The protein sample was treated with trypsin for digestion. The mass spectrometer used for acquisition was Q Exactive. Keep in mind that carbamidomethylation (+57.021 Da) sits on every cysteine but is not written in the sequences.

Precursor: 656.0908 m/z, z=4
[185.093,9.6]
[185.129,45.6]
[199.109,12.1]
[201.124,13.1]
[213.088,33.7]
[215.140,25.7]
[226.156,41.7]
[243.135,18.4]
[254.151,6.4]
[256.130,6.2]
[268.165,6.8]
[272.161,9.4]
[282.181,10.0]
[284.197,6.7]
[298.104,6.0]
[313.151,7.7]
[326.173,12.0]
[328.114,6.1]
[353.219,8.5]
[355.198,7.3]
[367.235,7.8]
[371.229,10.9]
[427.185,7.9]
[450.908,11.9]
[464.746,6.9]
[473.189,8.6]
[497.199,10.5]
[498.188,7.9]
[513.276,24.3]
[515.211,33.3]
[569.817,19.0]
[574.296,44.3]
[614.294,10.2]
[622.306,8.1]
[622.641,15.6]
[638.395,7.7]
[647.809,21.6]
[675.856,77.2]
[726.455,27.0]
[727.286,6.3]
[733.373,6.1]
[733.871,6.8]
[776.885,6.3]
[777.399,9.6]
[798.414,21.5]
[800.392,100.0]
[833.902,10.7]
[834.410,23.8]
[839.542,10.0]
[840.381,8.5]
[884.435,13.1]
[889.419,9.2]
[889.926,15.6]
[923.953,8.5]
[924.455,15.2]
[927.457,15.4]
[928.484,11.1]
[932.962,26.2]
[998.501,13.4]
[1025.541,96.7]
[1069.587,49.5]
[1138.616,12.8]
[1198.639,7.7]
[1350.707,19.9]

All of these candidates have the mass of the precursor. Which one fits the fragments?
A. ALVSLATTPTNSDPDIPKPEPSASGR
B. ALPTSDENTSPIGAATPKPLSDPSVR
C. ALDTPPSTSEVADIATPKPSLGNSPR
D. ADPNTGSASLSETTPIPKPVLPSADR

Result: A, ALVSLATTPTNSDPDIPKPEPSASGR. Tally of matched b and y ions: 21 for A, 2 for B, 1 for C and 2 for D.

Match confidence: 99%
Peaks accounted for: 800.392: y8; 1025.541: y10; 675.856: y13²⁺; 1069.587: b11; 185.129: b2; 574.296: y6; 226.156: int. PK; 213.088: int. DP; 515.211: int. PTNSD; 932.962: y18²⁺; 513.276: y10²⁺; 1350.707: y13; 569.817: y11²⁺; 622.641: y18³⁺ 13C; 924.455: y18-H2O²⁺ 13C; 884.435: y17²⁺; 201.124: int. SL; 1138.616: y11; 199.109: int. TP; 326.173: int. PDI; 450.908: y13³⁺; 928.484: y9; 371.229: b4; 833.902: y16²⁺; 185.093: int. PS; 272.161: int. SLA; 923.953: y18-H2O²⁺; 353.219: b4-H2O; 622.306: y18³⁺; 313.151: int. PTN; 638.395: b7-H2O; 355.198: int. KPE; 464.746: y9²⁺; 733.871: y14²⁺ 13C; 284.197: b3; 254.151: int. SLA-H2O; 776.885: y15²⁺; 256.130: int. PSA; 733.373: y14²⁺; 328.114: int. DPD